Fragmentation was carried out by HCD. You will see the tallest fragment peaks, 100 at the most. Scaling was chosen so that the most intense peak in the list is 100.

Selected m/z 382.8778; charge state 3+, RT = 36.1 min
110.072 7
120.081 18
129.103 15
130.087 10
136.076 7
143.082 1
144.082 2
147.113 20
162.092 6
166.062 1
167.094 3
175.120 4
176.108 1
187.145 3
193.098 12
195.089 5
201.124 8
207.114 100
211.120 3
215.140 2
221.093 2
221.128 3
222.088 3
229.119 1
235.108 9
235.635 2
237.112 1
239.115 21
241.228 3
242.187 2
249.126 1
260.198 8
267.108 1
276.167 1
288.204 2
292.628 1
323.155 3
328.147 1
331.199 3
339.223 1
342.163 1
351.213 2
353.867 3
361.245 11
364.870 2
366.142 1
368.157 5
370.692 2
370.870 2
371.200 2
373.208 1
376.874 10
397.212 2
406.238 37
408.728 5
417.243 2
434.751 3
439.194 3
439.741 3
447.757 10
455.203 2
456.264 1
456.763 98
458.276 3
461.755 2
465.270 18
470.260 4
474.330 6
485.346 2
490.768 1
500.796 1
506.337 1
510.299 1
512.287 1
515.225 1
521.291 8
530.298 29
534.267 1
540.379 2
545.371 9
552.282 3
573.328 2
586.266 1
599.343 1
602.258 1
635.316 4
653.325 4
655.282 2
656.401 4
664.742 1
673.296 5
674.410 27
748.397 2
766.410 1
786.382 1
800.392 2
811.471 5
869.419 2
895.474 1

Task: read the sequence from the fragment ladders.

For the precursor at m/z 382.8778 in charge state 3+, the neutral mass is 1145.612 Da.

y ladder as read from the C-terminus, with water plus a proton (19.018) as the base:
y1 147.113: +128.095 = K
y2 260.198: +113.085 = L/I
y3 361.245: +101.047 = T
y4 474.330: +113.085 = L/I
y5 545.371: +71.041 = A
y6 674.410: +129.039 = E
y7 811.471: +137.061 = H
Subtract the last y ion from the whole peptide (MH+): 335.15 = a gap that this step does not resolve

b series (read from the N-terminus; start 1.007, a proton):
b2 235.108: +234.101 = a gap that fits A + Y, or F + S, or H + P (order open)
b? 602.258: +367.150 = a gap that this step does not resolve
b? 673.296: +71.038 = A
b? 786.382: +113.086 = L/I
Remainder from the last b ion to MH+ minus water: 342.23 = a gap that this step does not resolve

Across the two ladders, b 235.108 to the complement of y 811.471: 101.05 = T

Putting the steps together: <gap 234.101>THEALTLK. This is not a full sequence. L is written for L/I.

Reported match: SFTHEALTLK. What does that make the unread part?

SF accounts for the 234.101 gap (calc. 234.100).
Calculated mass 1145.608 Da; observed 1145.612 Da.

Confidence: high
What each peak is: 147.11 y1, 260.20 y2, 361.25 y3, 474.33 y4, 545.37 y5, 674.41 y6, 811.47 y7, 406.24 y7^2+, 456.76 y8^2+, 530.30 y9^2+, 353.87 y9^3+, 235.11 b2, 237.11 b4^2+, 602.26 b5, 673.30 b6, 786.38 b7, 129.10 y1-H2O, 130.09 y1-NH3, 242.19 y2-H2O, 656.40 y6-H2O, 447.76 y8-H2O^2+, 521.29 y9-H2O^2+, 455.20 b4-H2O, 292.63 b5-H2O^2+, 655.28 b6-H2O, 328.15 b6-H2O^2+, 869.42 b8-H2O, 207.11 a2, 376.87 parent-H2O^3+, 187.15 int(LT-CO), 211.12 int(TH-CO), 215.14 int(LT), 221.13 int(FT-CO), 239.12 int(TH), 249.13 int(FT), 267.11 int(HE), 368.16 int(THE), 439.19 int(THEA), 515.23 int(FTHE), 110.07 Imm-H, 120.08 Imm-F